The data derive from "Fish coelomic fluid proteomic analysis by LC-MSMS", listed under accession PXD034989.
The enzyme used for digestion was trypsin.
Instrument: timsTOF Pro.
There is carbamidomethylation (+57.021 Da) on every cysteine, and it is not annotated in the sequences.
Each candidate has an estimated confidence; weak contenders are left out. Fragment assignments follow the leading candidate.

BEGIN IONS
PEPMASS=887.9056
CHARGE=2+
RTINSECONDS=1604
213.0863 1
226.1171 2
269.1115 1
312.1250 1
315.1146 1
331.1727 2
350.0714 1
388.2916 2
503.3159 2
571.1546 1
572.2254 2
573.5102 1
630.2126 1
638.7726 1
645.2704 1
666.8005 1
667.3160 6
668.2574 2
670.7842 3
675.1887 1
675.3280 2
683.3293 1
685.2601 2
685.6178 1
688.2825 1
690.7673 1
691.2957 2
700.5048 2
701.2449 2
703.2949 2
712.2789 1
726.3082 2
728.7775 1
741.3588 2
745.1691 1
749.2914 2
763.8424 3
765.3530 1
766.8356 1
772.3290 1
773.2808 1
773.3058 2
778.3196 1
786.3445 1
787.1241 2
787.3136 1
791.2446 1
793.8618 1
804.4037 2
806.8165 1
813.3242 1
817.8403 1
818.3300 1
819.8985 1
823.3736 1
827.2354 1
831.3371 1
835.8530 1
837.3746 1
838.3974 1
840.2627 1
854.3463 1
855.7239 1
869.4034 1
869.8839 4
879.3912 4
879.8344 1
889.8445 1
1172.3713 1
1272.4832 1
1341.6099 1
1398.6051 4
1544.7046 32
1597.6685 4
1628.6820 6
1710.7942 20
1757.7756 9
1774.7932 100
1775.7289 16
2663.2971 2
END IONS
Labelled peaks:
388.2916: y3
503.3159: y4
804.4037: y7
1544.7046: y13
837.3746: y14++
1272.4832: b11
1628.6820: b14
763.8424: y13-H2O++
213.0863: b2-H2O
685.2601: b12-H2O++
749.2914: b13-H2O++
879.3912: precursor-NH3++
1774.7932: precursor
Candidate sequences:
- TEPDHMM[Oxidation]LEGDDKLK (55%)
- TEPDHM[Oxidation]MLEGDDKLK (35%)
Precursor neutral mass: 1773.797 Da